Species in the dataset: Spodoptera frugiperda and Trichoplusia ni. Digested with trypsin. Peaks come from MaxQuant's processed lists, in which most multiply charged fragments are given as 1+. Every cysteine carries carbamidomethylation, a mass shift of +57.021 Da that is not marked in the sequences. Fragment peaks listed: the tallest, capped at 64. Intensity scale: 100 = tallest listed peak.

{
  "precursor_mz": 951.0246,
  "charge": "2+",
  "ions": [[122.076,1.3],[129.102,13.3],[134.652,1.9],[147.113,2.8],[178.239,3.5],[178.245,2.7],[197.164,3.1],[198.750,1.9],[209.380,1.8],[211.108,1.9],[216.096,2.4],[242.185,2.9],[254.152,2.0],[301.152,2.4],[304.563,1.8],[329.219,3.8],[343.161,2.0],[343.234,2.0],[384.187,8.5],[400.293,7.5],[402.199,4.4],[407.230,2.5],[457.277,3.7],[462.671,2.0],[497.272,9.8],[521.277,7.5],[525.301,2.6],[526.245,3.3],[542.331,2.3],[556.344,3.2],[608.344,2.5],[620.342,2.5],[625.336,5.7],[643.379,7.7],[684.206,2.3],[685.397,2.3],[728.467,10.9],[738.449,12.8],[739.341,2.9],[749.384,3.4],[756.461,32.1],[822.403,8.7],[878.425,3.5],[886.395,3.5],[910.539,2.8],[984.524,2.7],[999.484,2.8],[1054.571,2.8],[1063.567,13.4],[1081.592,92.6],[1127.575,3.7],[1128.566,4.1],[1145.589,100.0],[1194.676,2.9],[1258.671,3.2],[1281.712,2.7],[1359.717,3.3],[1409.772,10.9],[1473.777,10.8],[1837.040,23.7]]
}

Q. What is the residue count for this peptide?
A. The peptide is 17 residues long.

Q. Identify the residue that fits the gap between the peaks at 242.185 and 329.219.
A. They sit 87.034 apart, and that matches serine (S) (residue mass 87.032).

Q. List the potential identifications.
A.
1. KLSVNTIPGIEEVNM(+15.99)IK (prob. 99%)

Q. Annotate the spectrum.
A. y1 +K = 147.113, y3 +M(+15.99)I = 407.230, y4 +N = 521.277, y5 +V = 620.342, y6 +E = 749.384, y7 +E = 878.425, y10 +PGI = 1145.589, y11 +I = 1258.671, y12 +T = 1359.717, y13 +N = 1473.777, b2 +KL = 242.185, b3 +S = 329.219, b5 +VN = 542.331, b6 +T = 643.379, b7 +I = 756.461, b9 +PG = 910.539, b12 +IEE = 1281.712, y1-18 = 129.102, y3-64 = 343.234, y4-64 = 457.277, y5-64 = 556.344, y10-64 = 1081.592, y10-18 = 1127.575, y10-17 = 1128.566, y11-64 = 1194.676, y13-64 = 1409.772, b5-17 = 525.301, b7-18 = 738.449, a7 = 728.467, internal NT = 216.096, internal SVN = 301.152, internal EVN = 343.161, internal SVNT = 402.199

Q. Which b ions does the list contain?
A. b2, b3, b5, b6, b7, b9 and b12.

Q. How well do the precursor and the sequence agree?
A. Referenced to the computed m/z of 951.0243, the error is +0.4 ppm.

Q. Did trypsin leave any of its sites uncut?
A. 1: after K1.